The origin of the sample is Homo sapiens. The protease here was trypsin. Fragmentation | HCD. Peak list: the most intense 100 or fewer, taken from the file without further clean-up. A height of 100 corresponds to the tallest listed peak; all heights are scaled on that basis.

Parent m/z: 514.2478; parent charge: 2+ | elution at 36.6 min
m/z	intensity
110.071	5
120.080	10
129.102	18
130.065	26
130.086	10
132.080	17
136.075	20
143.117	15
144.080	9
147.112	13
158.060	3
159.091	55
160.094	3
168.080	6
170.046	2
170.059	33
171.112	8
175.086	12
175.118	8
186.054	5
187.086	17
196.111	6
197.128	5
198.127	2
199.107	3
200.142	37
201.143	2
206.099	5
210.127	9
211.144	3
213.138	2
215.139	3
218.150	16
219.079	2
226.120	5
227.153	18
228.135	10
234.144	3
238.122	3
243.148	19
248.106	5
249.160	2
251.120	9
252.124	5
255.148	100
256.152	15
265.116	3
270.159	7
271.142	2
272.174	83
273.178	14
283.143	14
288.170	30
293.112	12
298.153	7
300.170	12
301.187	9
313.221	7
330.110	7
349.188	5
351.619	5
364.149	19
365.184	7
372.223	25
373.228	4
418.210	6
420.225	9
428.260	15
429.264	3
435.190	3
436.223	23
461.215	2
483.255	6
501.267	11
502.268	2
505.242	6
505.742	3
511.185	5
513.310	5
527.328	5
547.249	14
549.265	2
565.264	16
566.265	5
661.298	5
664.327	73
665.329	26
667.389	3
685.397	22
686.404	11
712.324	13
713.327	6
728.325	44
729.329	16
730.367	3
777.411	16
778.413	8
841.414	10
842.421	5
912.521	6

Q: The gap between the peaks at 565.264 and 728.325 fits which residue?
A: Observed 163.061, residue mass 163.063, matched to tyrosine (Y).

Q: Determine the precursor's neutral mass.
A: The neutral mass is 1026.481 Da, from (m/z − 1.00728) × 2.

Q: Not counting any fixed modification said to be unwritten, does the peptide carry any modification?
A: Yes, as follows: oxidation on M6.

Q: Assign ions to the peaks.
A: [(147.112, "y1 +K"), (218.150, "y2 +A"), (365.184, "y3 +M[Oxidation]"), (436.223, "y4 +A"), (565.264, "y5 +E"), (728.325, "y6 +Y"), (841.414, "y7 +L"), (300.170, "b2 +WL"), (129.102, "y1-H2O"), (130.086, "y1-NH3"), (301.187, "y3-CH4SO"), (372.223, "y4-CH4SO"), (418.210, "y4-H2O"), (501.267, "y5-CH4SO"), (547.249, "y5-H2O"), (664.327, "y6-CH4SO"), (777.411, "y7-CH4SO"), (272.174, "a2"), (505.242, "parent-H2O²⁺"), (364.149, "int. YEA"), (511.185, "int. YEAM[Oxidation]"), (136.075, "imm. Y"), (159.091, "imm. W"), (160.094, "imm. W isotope"), (273.178, "a2 isotope"), (373.228, "y4-CH4SO isotope"), (502.268, "y5-CH4SO isotope"), (505.742, "parent-H2O²⁺ isotope"), (566.265, "y5 isotope"), (665.329, "y6-CH4SO isotope"), (729.329, "y6 isotope"), (778.413, "y7-CH4SO isotope"), (842.421, "y7 isotope")]

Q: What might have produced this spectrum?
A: WLYEAM[Oxidation]AK
Estimated confidence: very strong

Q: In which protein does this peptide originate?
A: Sphingomyelin phosphodiesterase (SMPD1, P17405), residues 342 to 349.

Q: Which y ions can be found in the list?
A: y1, y2, y3, y4, y5, y6 and y7.

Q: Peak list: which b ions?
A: b2.

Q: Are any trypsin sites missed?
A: No site was missed.